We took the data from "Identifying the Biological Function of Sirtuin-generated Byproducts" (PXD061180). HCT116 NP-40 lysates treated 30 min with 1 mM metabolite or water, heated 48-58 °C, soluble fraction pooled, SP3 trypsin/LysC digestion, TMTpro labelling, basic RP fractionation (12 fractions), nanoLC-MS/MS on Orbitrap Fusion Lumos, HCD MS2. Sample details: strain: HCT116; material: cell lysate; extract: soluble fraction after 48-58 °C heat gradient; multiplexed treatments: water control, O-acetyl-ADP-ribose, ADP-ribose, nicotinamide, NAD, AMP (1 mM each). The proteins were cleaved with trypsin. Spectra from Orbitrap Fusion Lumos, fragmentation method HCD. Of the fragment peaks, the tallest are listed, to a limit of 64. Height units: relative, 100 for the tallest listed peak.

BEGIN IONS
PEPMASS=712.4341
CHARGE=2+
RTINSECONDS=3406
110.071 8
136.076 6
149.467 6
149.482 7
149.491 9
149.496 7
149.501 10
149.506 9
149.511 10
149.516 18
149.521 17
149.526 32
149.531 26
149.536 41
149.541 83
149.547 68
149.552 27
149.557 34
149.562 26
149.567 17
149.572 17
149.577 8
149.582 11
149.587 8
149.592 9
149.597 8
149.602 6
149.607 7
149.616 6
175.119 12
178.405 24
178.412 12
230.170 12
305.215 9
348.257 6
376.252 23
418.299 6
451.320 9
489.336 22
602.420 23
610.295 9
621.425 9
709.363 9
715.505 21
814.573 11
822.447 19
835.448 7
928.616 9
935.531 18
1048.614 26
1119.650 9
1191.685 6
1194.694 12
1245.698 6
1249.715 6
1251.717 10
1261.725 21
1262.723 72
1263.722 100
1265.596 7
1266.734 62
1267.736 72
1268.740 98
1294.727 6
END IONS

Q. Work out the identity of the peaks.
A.
y1: 175.119
y6: 610.295
y7: 709.363
y8: 822.447
y9: 935.531
y10: 1048.614
b1: 376.252
b2: 489.336
b3: 602.420
b4: 715.505
b5: 814.573
b7: 928.616
a1: 348.257
imm Y: 136.076
tag ion: 305.215

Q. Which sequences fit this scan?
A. [TMTpro]-ALILVGGYGTR (almost certain)

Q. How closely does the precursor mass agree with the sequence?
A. Calculated m/z 712.4332 implies an error of +1.2 ppm.

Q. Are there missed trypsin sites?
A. No, none.